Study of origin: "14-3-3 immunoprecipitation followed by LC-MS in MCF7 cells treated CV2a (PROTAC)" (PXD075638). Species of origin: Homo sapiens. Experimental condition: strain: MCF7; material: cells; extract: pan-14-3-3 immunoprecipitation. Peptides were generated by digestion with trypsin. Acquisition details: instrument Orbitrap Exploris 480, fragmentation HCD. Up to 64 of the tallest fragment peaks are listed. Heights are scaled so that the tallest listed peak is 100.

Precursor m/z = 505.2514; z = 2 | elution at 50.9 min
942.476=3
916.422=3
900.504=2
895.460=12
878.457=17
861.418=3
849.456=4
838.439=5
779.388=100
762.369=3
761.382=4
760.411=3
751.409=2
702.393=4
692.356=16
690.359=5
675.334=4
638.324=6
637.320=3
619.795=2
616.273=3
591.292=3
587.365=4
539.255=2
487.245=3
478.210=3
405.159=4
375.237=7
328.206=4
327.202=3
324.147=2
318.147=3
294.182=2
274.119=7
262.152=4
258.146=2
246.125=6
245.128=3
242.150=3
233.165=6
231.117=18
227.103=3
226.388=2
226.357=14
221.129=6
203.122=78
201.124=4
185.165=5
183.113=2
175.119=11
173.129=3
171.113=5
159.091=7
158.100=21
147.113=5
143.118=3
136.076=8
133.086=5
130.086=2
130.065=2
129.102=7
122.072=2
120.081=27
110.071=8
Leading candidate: MVSWMISR, probability 0.99
PTMs: none
Calculated mass: 1008.4885 Da
Share of listed intensity explained: 57%
Backbone bonds with an ion: 6 of 7
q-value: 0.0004
Source protein: Receptor expression-enhancing protein 3 (REEP3, Q6NUK4)
Interpreted peaks:
159.091 → imm. W
173.129 → IS-CO internal
175.119 → y1
183.113 → IS-H2O internal
201.124 → IS internal
203.122 → a2
231.117 → b2
245.128 → y2-NH3
246.125 → SW-CO internal
262.152 → y2
274.119 → SW internal
318.147 → b3
375.237 → y3
405.159 → SWM internal
675.334 → y5-NH3
692.356 → y5
761.382 → y6-H2O
779.388 → y6
878.457 → y7